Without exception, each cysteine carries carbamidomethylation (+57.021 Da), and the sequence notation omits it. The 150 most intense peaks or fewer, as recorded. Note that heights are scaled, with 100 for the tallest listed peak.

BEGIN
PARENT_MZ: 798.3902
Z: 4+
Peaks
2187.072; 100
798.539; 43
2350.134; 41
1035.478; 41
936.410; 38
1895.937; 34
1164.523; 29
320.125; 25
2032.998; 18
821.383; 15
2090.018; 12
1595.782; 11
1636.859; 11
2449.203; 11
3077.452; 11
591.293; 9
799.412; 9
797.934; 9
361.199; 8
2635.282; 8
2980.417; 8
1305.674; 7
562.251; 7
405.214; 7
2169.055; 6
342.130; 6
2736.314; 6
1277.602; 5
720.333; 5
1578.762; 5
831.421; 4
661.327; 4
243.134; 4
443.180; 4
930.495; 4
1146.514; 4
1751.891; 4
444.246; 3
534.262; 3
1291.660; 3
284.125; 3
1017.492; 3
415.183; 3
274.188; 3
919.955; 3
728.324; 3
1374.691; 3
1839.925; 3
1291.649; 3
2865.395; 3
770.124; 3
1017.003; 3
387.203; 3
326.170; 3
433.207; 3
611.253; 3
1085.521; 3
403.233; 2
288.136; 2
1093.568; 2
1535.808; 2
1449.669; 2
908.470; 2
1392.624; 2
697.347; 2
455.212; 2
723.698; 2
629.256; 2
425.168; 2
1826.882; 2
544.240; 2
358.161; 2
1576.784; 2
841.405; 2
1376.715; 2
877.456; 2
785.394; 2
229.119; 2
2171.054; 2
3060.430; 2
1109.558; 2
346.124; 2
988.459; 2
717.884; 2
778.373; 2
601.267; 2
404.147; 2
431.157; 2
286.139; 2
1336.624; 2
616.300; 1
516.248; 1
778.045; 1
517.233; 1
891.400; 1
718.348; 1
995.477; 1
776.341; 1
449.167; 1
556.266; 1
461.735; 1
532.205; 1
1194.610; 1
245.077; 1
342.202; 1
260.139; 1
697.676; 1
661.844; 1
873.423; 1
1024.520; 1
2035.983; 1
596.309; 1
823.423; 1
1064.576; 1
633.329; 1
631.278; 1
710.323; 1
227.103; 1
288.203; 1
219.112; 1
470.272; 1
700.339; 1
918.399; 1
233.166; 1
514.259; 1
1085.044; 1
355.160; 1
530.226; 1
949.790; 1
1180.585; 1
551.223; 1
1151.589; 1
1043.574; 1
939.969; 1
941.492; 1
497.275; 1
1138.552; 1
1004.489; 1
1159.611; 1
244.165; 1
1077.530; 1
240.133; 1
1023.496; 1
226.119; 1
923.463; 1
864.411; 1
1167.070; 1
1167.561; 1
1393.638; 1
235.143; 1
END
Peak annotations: 361.199 is y2; 908.470 is y7; 1064.576 is y8; 717.884 is y12 2+; 1535.808 is y13; 1636.859 is y14; 1751.891 is y15; 919.955 is y16 2+; 1895.937 is y17; 2032.998 is y18; 1017.003 is y18 2+; 2090.018 is y19; 697.347 is y19 3+; 2187.072 is y20; 2350.134 is y21; 2449.203 is y22; 2635.282 is y23; 2736.314 is y24; 2865.395 is y25; 2980.417 is y26; 3077.452 is y27; 326.170 is b3; 455.212 is b4; 556.266 is b5; 841.405 is b7; 720.333 is b13 2+; 939.969 is y17-NH3 2+; 2169.055 is y20-H2O; 1085.044 is y20-H2O 2+; 1085.521 is y20-NH3 2+; 1167.070 is y21-NH3 2+; 3060.430 is y27-NH3; 1277.602 is b11-H2O; 1595.782 is parent 2+; 245.077 is DE internal; 260.139 is TW-CO internal; 288.136 is TW internal; 342.130 is PDE internal; 346.124 is DET internal; 387.203 is TWV internal; 443.180 is PDET internal; 516.248 is ETWV internal; 532.205 is DETW internal; 551.223 is PGHGSD internal; 629.256 is PDETW internal; 728.324 is PDETWV internal; 697.676 is y19 3+ isotope
Suggested sequence: LPDETWVYPGHGSDTTLGAERPHLAEWR, very high
Calculated mass: 3189.5268 Da
Error: +1.5 ppm
Matched intensity: 48%
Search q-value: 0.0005
From protein: Metallo-hydrolase (SRIMR7_31315, A0ABY3Z8L9)
Protein positions: 187-214
Neutral mass: 3189.532 Da

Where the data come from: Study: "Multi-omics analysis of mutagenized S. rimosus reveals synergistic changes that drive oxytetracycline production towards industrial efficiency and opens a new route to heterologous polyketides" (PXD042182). The sample was prepared from Streptomyces rimosus subsp. rimosus. Experimental condition: material: cells. The digest was prepared with trypsin. Spectra were acquired on Q Exactive HF. The peak lists were processed by MaxQuant, which moves fragments of known charge to their 1+ m/z.